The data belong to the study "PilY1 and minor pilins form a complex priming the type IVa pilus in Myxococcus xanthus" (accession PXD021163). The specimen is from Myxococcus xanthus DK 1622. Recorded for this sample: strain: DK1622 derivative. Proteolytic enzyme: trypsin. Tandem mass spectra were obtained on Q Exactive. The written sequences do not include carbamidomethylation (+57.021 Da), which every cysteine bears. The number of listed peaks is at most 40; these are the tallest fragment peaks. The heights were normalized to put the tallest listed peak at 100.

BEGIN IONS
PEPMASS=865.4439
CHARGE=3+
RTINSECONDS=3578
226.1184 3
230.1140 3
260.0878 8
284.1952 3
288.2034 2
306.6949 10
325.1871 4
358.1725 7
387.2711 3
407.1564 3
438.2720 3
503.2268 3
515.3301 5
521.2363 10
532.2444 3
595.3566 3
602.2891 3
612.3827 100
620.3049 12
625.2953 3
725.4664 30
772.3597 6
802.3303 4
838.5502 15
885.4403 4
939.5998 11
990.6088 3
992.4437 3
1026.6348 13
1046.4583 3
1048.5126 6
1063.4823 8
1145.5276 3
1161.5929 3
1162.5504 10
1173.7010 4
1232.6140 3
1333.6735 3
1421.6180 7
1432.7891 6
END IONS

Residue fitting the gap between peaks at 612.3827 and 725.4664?
The residue mass of leucine or isoleucine (L/I) is 113.0841, which matches the gap of 113.0837.

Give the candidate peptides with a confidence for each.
{"TGAQYVGNSGGAVSGDFSTLIPGAVLR": 0.99}

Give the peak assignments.
int(PGA) 226.1184; b3 230.1140; int(SGD) 260.0878; int(AVL) 284.1952; y2 288.2034; y6++ 306.6949; int(PGAV) 325.1871; b4 358.1725; y3 387.2711; int(SGDF) 407.1564; int(PGAVL) 438.2720; b5-H2O 503.2268; y5 515.3301; b5 521.2363; y6-NH3 595.3566; b6-H2O 602.2891; y6 612.3827; b6 620.3049; y7 725.4664; y8 838.5502; y9 939.5998; b11 992.4437; y10 1026.6348; b12-NH3 1046.4583; b12 1063.4823; b13-NH3 1145.5276; b13 1162.5504; y11 1173.7010; y14 1432.7891

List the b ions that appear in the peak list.
b3, b4, b5, b6, b11, b12 and b13.

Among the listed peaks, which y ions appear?
y2, y3, y5, y6, y7, y8, y9, y10, y11 and y14.